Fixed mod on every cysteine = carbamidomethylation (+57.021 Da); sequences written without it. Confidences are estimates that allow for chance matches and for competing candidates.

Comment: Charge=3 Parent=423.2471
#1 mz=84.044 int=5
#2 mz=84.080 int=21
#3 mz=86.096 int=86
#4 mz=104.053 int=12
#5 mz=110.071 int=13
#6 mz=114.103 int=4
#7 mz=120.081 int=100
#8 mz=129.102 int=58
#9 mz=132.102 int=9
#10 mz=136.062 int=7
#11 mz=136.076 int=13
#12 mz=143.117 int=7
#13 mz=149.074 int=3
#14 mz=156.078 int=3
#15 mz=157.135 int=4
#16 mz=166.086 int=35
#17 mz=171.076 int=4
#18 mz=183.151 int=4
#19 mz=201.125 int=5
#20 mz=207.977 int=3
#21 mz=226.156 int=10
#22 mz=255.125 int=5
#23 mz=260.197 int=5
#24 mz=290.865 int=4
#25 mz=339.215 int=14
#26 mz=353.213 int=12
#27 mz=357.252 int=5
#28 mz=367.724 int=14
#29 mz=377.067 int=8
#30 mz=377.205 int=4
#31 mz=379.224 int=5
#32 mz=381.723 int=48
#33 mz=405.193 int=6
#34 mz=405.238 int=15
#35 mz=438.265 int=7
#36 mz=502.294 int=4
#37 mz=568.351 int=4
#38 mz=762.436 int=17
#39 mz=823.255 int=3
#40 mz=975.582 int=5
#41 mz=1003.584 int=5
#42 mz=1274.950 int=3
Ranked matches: {"IAQRVHGLAGVF": "confident, 99%"}
Modifications: none | Intensity explained: 57% | Source protein: Glycine cleavage system P protein (11415278, G7I9Z0) | Neutral mass: 1266.719 Da | Order not fixed by the main ion series: I1-V5, A9-G10
Fragment annotation: y1 166.086 | b5 568.351 | b6(2+) 353.213 | b7 762.436 | b7(2+) 381.723 | b8(2+) 438.265 | b10 1003.584 | b10(2+) 502.294 | a2 157.135 | a10 975.582 | imm(Q-17) 84.044 | imm(L/I) 86.096 | imm(H) 110.071 | imm(F) 120.081

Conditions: Source species: Medicago x varia. The peptides went into the measurement without being digested by a protease.